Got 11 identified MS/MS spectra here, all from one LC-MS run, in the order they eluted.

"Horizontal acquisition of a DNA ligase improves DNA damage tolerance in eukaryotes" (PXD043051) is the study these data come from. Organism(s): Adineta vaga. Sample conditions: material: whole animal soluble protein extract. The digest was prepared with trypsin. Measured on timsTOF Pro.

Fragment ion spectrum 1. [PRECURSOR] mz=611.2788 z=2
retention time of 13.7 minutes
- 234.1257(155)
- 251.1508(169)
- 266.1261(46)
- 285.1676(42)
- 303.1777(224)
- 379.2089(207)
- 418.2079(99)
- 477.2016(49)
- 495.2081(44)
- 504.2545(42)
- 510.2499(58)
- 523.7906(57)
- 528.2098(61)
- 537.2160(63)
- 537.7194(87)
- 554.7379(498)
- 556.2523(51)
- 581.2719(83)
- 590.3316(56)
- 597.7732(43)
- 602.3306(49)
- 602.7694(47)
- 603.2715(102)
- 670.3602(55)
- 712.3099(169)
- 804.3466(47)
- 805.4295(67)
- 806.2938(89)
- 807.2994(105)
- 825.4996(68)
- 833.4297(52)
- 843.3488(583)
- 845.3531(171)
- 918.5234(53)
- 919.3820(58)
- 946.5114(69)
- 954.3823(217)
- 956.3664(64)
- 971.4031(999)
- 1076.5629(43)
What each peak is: {"y2": 303.1777, "y3": 418.2079, "y4": 581.2719, "y5": 712.3099, "y6": 843.3488, "y7": 971.4031, "y8++": 554.7379, "b2": 251.1508, "b3": 379.2089, "b4": 510.2499, "b6": 804.3466, "b7": 919.3820, "y2-H2O": 285.1676, "y7-NH3": 954.3823, "y7-H2O++": 477.2016, "precursor-NH3++": 602.7694, "internal HQ": 266.1261, "internal HQMM": 528.2098}
Potential peptides:
1. IHQMMYDQR - 99%
Modifications: none
Matched intensity: 70%
Bond coverage: 7 of 8
Order taken from the database: Q8-R9

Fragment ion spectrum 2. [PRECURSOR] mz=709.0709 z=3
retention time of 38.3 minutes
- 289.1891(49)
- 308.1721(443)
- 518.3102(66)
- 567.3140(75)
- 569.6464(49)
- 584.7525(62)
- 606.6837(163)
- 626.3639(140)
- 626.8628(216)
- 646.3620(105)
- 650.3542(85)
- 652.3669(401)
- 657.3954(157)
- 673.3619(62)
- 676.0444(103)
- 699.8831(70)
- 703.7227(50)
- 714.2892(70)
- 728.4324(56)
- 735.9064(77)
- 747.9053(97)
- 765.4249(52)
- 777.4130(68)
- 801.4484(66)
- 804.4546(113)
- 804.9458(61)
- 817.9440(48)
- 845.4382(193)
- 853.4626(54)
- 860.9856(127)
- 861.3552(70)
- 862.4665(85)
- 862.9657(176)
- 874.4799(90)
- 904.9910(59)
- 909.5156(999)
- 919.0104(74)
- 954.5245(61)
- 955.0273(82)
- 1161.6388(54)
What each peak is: {"y3": 289.1891, "y7": 657.3954, "y8": 728.4324, "y13++": 626.3639, "y15++": 747.9053, "y16++": 804.4546, "y17++": 860.9856, "y18++": 909.5156, "y18+++": 606.6837, "y19+++": 652.3669, "y20+++": 676.0444, "b3": 308.1721, "b5": 518.3102, "b8": 874.4799, "b17++": 862.4665, "b18++": 919.0104, "b19++": 954.5245, "b16-H2O++": 817.9440, "b17-H2O++": 853.4626, "internal PLLQD": 567.3140, "y13++ M+1": 626.8628, "b19++ M+1": 955.0273}
Potential peptides:
1. VAHPLLQDGRPNVAPSAIAAK - 99%
Modifications: none
Matched intensity: 72%
Bond coverage: 12 of 20
Order taken from the database: Q7-D8, G9-V13, P15-A17, A20-K21

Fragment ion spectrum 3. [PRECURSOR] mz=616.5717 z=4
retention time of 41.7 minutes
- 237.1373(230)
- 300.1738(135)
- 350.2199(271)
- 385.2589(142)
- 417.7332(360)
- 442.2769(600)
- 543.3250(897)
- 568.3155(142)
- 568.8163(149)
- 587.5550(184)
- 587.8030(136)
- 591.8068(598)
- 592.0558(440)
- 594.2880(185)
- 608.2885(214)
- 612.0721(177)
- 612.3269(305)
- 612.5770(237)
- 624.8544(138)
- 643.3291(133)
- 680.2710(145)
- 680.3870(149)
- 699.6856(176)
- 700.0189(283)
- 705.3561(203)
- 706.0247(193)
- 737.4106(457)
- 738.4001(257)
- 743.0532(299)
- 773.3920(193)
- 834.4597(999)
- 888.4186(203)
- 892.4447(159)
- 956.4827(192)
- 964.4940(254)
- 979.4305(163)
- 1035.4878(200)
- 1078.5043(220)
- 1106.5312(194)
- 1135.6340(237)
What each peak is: {"y3": 385.2589, "y4": 442.2769, "y5": 543.3250, "y6": 680.3870, "y7": 737.4106, "y8": 834.4597, "y8++": 417.7332, "y11": 1135.6340, "y11++": 568.3155, "y12++": 624.8544, "y18++": 964.4940, "y18+++": 643.3291, "y19+++": 705.3561, "y20+++": 743.0532, "y21++++": 591.8068, "b2": 237.1373, "b3": 350.2199, "b7": 892.4447, "b9": 1078.5043, "b10++": 608.2885, "precursor-H2O++++": 612.0721, "internal LW": 300.1738, "y11++ M+1": 568.8163, "y21++++ M+1": 592.0558, "precursor-H2O++++ M+1": 612.3269, "precursor-H2O++++ M+2": 612.5770}
Potential peptides:
1. VHLWNNQGEHITSLPGHTGPIR - 99%
Modifications: none
Matched intensity: 75%
Bond coverage: 14 of 21
Order taken from the database: N5-Q7, G8-E9, T12-L14, P20-R22

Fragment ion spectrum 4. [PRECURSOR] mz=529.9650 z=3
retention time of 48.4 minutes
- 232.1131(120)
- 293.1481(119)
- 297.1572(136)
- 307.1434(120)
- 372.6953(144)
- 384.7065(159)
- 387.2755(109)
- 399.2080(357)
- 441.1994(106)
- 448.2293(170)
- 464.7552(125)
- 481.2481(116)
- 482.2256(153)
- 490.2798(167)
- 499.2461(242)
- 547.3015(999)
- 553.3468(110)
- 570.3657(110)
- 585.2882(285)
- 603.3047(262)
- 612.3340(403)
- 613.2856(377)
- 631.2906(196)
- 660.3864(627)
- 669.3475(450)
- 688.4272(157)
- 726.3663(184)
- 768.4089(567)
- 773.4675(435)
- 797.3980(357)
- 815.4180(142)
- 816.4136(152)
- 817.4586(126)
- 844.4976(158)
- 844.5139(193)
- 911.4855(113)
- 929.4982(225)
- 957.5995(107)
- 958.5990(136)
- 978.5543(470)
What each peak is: {"y3": 387.2755, "y4": 547.3015, "y5": 660.3864, "y6": 773.4675, "y7": 844.5139, "y8": 957.5995, "b5": 631.2906, "b6++": 372.6953, "b7": 815.4180, "b8++": 464.7552, "b5-H2O": 613.2856, "b5-H2O++": 307.1434, "b6-H2O": 726.3663, "b7-H2O": 797.3980, "b7-H2O++": 399.2080, "b8-NH3": 911.4855, "a5": 603.3047}
Potential peptides:
1. EINHHLALIC[Carbamidomethyl]VLR - 99%
Modifications: carbamidomethylation on C10
Matched intensity: 50%
Bond coverage: 6 of 12
Order taken from the database: E1-H5, V11-R13

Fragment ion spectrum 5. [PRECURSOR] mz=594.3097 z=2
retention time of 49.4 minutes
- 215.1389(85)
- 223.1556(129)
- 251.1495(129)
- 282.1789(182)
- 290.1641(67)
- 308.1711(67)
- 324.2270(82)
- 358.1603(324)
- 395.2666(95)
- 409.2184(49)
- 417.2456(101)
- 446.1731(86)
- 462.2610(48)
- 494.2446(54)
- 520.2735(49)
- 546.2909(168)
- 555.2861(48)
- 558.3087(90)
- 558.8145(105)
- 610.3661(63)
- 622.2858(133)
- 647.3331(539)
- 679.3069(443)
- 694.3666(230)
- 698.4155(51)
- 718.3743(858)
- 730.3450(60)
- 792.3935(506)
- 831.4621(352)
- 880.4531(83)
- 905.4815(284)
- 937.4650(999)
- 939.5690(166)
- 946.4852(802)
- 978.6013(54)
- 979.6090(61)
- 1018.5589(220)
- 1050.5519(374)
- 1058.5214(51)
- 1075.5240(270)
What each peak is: {"y3": 409.2184, "y5": 694.3666, "y6": 880.4531, "y7": 937.4650, "y8": 1050.5519, "b2": 251.1495, "b3": 308.1711, "b4": 494.2446, "b3-H2O": 290.1641, "a2": 223.1556}
Potential peptides:
1. HIGWVWYAR - 99%
Modifications: none
Matched intensity: 25%
Bond coverage: 5 of 8
Order taken from the database: V5-W6, Y7-R9
Likely co-fragmented peptide: LEDLATELER [z=2] - b3 358.1603, y3 417.2456, y4 546.2909, y5 647.3331, y6 718.3743, y8 946.4852, y9 1075.5240

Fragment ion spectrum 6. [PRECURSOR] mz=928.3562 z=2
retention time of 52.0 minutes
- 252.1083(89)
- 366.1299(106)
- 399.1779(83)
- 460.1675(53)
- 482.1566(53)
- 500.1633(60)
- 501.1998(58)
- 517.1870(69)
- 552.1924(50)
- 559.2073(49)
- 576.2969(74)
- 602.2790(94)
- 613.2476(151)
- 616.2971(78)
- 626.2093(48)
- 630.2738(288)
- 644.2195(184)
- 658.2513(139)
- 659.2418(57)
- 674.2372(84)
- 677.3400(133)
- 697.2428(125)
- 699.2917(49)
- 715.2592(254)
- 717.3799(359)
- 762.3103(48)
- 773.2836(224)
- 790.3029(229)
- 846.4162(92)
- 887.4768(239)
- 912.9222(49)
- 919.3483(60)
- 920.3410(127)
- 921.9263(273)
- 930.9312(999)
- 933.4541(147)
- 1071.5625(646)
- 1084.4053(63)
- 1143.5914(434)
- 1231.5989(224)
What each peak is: {"y4": 658.2513, "y5": 773.2836, "y6": 920.3410, "b2": 252.1083, "b3": 399.1779, "b4": 559.2073, "b5": 674.2372, "b7-NH3++": 460.1675, "precursor-H2O++": 919.3483}
Potential peptides:
1. HNFC[Carbamidomethyl]DVYFDYC[Carbamidomethyl]C[Carbamidomethyl]R - 90%
Modifications: carbamidomethylation on C4, carbamidomethylation on C11 and carbamidomethylation on C12
Matched intensity: 14%
Bond coverage: 7 of 12
Order taken from the database: H1-N2, V6-Y7, Y10-R13

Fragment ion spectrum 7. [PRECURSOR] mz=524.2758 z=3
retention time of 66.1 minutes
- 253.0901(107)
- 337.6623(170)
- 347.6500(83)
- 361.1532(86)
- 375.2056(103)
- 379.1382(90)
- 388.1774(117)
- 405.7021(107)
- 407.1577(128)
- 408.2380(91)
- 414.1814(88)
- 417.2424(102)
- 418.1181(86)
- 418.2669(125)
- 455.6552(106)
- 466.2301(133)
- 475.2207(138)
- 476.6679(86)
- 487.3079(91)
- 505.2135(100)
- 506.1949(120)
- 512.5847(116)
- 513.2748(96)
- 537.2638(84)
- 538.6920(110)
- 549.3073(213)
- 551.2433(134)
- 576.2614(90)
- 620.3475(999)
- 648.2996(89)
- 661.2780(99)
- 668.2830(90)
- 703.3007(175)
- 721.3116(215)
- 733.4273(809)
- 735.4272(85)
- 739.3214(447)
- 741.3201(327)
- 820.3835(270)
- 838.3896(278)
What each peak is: {"y4": 418.2669, "y5": 549.3073, "y6": 620.3475, "y7": 733.4273, "b5": 551.2433, "b7": 739.3214, "b8": 838.3896, "y8-NH3++": 408.2380, "b7-H2O": 721.3116, "b8-H2O": 820.3835}
Potential peptides:
1. GPHC[Carbamidomethyl]VSTVLAMLTGK - 90%
Modifications: carbamidomethylation on C4
Matched intensity: 51%
Bond coverage: 6 of 14
Order taken from the database: G1-V5, S6-T7, L12-K15

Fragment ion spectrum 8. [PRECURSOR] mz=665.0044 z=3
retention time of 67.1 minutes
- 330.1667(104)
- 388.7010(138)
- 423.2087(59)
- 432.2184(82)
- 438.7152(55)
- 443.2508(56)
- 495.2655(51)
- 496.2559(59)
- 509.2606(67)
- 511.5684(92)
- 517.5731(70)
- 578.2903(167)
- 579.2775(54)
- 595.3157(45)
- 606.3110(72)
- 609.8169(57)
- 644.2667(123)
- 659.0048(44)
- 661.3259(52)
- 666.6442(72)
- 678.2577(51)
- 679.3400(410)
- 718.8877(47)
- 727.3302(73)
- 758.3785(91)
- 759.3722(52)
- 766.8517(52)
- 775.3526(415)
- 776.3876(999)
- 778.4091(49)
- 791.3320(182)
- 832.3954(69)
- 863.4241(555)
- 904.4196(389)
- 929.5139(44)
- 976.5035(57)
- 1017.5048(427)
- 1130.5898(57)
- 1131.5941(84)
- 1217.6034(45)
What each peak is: {"y5": 578.2903, "y6": 679.3400, "y7": 776.3876, "y7++": 388.7010, "y8": 863.4241, "y8++": 432.2184, "y9": 976.5035, "b5": 644.2667, "b6": 791.3320, "b7": 904.4196, "b8": 1017.5048, "b8++": 509.2606, "b9": 1130.5898, "b10": 1217.6034, "y6-H2O": 661.3259, "y7-H2O": 758.3785, "y7-NH3": 759.3722, "y8-H2O++": 423.2087, "precursor-H2O+++": 659.0048}
Potential peptides:
1. LDDYHFLLISPTSQSTR - 99%
Modifications: none
Matched intensity: 70%
Bond coverage: 8 of 16
Order taken from the database: L1-H5, S13-R17

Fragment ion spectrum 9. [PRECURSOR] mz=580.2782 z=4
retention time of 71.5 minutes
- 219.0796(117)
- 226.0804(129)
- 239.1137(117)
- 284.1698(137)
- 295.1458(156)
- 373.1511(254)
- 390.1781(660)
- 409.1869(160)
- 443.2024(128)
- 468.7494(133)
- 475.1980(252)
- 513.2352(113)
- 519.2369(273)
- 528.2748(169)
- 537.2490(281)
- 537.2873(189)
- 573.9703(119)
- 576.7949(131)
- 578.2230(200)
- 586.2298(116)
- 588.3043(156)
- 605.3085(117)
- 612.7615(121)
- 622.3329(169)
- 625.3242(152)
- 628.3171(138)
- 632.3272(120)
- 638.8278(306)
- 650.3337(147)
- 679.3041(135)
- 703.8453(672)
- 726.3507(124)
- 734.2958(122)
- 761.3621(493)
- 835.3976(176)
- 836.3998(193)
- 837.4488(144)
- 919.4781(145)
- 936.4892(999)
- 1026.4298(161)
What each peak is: {"y2": 284.1698, "y6": 726.3507, "y8": 936.4892, "y8++": 468.7494, "y9++": 537.2873, "y12++": 703.8453, "y13++": 761.3621, "b3": 390.1781, "b4": 537.2490, "b5": 650.3337, "y8-NH3": 919.4781, "y9-H2O++": 528.2748, "b2-NH3": 226.0804, "b3-NH3": 373.1511, "b4-H2O": 519.2369, "b5-H2O": 632.3272, "b8-NH3": 1026.4298, "a5": 622.3329, "internal TH": 239.1137, "internal FF": 295.1458, "internal NFF": 409.1869}
Potential peptides:
1. QNFFLFDMTTHPLNDNVHK - 99%
Modifications: none
Matched intensity: 66%
Bond coverage: 9 of 18
Order taken from the database: Q1-F3, M8-T10, P12-L13, N14-V17, H18-K19

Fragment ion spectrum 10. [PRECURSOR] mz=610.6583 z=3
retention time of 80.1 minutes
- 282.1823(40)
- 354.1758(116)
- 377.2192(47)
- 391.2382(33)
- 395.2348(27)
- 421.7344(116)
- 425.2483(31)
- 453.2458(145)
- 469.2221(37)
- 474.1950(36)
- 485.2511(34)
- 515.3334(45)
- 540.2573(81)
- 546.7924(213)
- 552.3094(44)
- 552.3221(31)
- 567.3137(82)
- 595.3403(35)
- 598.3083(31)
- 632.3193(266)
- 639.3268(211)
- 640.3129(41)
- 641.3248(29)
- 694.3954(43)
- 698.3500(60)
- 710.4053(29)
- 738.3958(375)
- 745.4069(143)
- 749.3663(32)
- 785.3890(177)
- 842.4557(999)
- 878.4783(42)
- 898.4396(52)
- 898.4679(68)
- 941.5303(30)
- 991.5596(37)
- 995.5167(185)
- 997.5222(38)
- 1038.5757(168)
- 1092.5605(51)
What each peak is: {"y3": 395.2348, "y5": 567.3137, "y6": 698.3500, "y7": 785.3890, "y8": 898.4679, "y9": 995.5167, "y10": 1092.5605, "y10++": 546.7924, "y14++": 745.4069, "b4": 469.2221, "b5": 540.2573, "b6": 639.3268, "b7": 738.3958, "y3-H2O": 377.2192, "internal PGQA": 354.1758, "internal PGQAV": 453.2458}
Potential peptides:
1. WPGQAVVPPISMATTFK - 99%
Modifications: none
Matched intensity: 47%
Bond coverage: 11 of 16
Order taken from the database: W1-G3, A13-T14, T15-K17

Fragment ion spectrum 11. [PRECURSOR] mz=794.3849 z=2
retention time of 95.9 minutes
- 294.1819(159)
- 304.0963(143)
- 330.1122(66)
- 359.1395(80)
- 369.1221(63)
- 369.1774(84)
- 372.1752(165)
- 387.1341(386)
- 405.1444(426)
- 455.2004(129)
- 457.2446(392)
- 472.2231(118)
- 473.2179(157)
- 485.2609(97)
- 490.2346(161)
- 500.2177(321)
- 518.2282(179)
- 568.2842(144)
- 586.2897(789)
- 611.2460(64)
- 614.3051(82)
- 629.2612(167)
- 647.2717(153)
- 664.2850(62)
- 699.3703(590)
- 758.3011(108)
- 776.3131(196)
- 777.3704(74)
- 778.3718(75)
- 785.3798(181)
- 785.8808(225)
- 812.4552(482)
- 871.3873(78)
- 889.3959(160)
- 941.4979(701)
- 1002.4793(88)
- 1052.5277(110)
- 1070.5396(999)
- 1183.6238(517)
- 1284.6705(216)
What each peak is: {"y2": 294.1819, "y3": 457.2446, "y4": 586.2897, "y5": 699.3703, "y6": 812.4552, "y7": 941.4979, "y8": 1070.5396, "y9": 1183.6238, "y10": 1284.6705, "b3": 304.0963, "b4": 405.1444, "b5": 518.2282, "b6": 647.2717, "b7": 776.3131, "b8": 889.3959, "b9": 1002.4793, "y8-H2O": 1052.5277, "b4-H2O": 387.1341, "b5-H2O": 500.2177, "b6-H2O": 629.2612, "b7-H2O": 758.3011, "b8-H2O": 871.3873, "a5": 490.2346, "precursor-H2O++": 785.3798, "internal LEE": 372.1752, "internal LEEL": 485.2609, "precursor-H2O++ M+1": 785.8808}
Potential peptides:
1. GDMTLEELIEYFK - 99%
Modifications: none
Matched intensity: 87%
Bond coverage: 9 of 12
Order taken from the database: G1-M3, F12-K13